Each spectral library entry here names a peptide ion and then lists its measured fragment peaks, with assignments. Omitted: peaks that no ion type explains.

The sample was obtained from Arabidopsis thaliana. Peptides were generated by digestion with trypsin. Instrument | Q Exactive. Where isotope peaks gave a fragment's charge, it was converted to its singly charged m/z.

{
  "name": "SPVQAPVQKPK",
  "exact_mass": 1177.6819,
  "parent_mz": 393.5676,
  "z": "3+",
  "peaks": {"129.101": [22, "y1-H2O"], "130.085": [5, "y1-NH3"], "147.112": [14, "y1"], "157.096": [29, "a2"], "185.091": [19, "b2"], "226.153": [8, "y2-H2O"], "244.164": [38, "y2"], "284.158": [7, "b3"], "299.169": [4, "int(VQA)"], "325.185": [30, "int(PVQ)"], "372.257": [14, "y3"], "384.240": [14, "y7 2+"], "396.221": [43, "int(PVQA)"], "412.216": [12, "b4"], "448.270": [6, "y8 2+"], "453.280": [8, "int(PVQK)"], "482.306": [12, "y4-H2O"], "483.253": [49, "b5"], "483.289": [17, "y4-NH3"], "497.803": [4, "y9 2+"], "500.316": [47, "y4"], "599.383": [20, "y5"], "696.436": [100, "y6"], "767.473": [33, "y7"], "878.503": [16, "y8-NH3"], "1091.650": [28, "y10"]}
}
Certainty: 99%

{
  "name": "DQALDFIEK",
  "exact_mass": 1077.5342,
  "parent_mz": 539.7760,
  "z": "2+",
  "peaks": {"120.080": [7, "immonium F"], "147.112": [13, "y1"], "216.095": [5, "a2"], "226.080": [10, "b2-H2O"], "227.065": [25, "b2-NH3"], "244.091": [80, "b2"], "258.143": [9, "y2-H2O"], "276.154": [12, "y2"], "315.128": [9, "b3"], "371.225": [11, "y3-H2O"], "389.237": [8, "y3"], "536.305": [38, "y4"], "651.328": [49, "y5"], "764.413": [46, "y6"], "835.450": [100, "y7"]}
}
Certainty: 99%

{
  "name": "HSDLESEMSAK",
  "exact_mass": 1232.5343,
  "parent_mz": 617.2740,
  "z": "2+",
  "peaks": {"129.102": [5, "y1-H2O"], "130.086": [6, "y1-NH3"], "147.112": [6, "y1"], "201.123": [7, "y2-NH3"], "218.149": [8, "y2"], "225.097": [15, "b2"], "305.181": [13, "y3"], "453.209": [3, "b4"], "652.291": [5, "y6"], "798.329": [6, "b7"], "998.379": [4, "b9-H2O"], "1009.447": [17, "y9"], "1069.426": [3, "b10-H2O"], "1096.480": [32, "y10"], "1233.540": [100, "p"]}
}
Certainty: 99%